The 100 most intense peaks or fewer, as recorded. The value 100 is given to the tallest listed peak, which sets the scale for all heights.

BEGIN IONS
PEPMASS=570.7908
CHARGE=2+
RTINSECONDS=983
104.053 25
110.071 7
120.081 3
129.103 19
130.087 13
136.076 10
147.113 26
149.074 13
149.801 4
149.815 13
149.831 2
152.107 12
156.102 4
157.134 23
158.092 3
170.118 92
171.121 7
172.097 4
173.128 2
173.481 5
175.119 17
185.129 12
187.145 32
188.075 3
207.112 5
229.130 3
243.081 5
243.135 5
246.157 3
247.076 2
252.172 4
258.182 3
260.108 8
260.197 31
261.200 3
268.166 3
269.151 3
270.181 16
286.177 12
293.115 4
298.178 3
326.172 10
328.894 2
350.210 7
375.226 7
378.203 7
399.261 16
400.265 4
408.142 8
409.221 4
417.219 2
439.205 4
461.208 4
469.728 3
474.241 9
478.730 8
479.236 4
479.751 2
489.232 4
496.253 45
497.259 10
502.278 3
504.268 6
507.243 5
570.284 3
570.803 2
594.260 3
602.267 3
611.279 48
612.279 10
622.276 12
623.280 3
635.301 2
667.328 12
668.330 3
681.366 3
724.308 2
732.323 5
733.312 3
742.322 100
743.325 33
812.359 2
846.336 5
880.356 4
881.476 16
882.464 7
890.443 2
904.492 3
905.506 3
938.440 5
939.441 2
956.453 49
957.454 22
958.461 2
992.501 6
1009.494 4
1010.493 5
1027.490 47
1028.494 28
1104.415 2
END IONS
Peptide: IAK(hib)MDSYAR
How sure: 0.90
Modifications: hydroxyisobutyrylation on K3
Molecular formula: C49H81N13O16S
Error: +2.2 ppm
Explained intensity: 50%
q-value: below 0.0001
Species: Mus musculus
Neutral mass: 1139.567 Da
Residues the ladder does not order: none
Annotated peaks: 175.119 = y1; 246.157 = y2; 409.221 = y3; 496.253 = y4; 611.279 = y5; 742.322 = y6; 956.453 = y7; 478.730 = y7++; 1027.490 = y8; 185.129 = b2; 399.261 = b3; 158.092 = y1-NH3; 229.130 = y2-NH3; 724.308 = y6-H2O; 938.440 = y7-H2O; 469.728 = y7-H2O++; 157.134 = a2; 247.076 = internal MD; 258.182 = internal AK(hib)-CO; 286.177 = internal AK(hib); 417.219 = internal AK(hib)M; 461.208 = internal K(hib)MD; 104.053 = M immonium; 136.076 = Y immonium; 400.265 = b3 isotope; 497.259 = y4 isotope; 612.279 = y5 isotope; 743.325 = y6 isotope; 939.441 = y7-H2O isotope; 957.454 = y7 isotope; 958.461 = y7 2nd isotope; 1028.494 = y8 isotope

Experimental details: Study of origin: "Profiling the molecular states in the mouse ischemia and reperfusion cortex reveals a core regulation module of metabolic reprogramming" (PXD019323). Sample from Mus musculus. Protease used: trypsin. Instrument used: Q Exactive Plus. Fragmentation used: HCD.